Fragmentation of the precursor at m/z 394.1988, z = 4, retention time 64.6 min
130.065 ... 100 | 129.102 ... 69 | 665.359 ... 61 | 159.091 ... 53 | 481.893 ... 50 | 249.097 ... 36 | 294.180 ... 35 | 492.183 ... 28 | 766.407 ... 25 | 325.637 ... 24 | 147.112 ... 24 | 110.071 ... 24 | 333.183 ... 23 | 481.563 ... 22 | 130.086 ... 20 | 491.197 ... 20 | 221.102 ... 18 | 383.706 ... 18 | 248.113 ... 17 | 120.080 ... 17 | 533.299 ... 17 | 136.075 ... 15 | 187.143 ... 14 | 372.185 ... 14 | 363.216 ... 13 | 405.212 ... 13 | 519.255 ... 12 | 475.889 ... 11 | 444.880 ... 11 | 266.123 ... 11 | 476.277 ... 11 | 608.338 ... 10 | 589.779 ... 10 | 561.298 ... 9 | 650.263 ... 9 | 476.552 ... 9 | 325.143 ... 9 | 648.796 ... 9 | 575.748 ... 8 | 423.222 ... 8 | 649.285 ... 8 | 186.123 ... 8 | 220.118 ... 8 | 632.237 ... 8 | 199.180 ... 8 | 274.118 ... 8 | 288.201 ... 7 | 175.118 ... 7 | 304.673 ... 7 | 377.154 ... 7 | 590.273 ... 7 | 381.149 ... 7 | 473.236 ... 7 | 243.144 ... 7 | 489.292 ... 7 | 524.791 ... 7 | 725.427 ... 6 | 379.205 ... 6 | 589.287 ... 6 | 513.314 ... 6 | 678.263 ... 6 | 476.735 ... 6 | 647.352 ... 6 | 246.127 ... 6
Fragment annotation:
175.118	y1 +R
665.359	y5
333.183	y5++
766.407	y6 +T
383.706	y6++
476.735	y8++ +AD
647.352	y5-H2O
136.075	immonium Y
Ranked matches:
- LYC(+57.02)KGADTVIYDR (strong, 90%)
Modifications: carbamidomethylation on C3
Molecular formula: C69H108N18O22S
Calculated mass: 1572.7606 Da
Intensity explained: 15%
Bond coverage: 4 of 12
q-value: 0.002
Source protein: Phospholipid-transporting ATPase IA (ATP8A1, Q9Y2Q0)
Protein positions: 569-581
Organism: Homo sapiens

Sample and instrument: Species in the dataset: Homo sapiens and Mus musculus. For digestion, trypsin was used. Instrument = Q Exactive.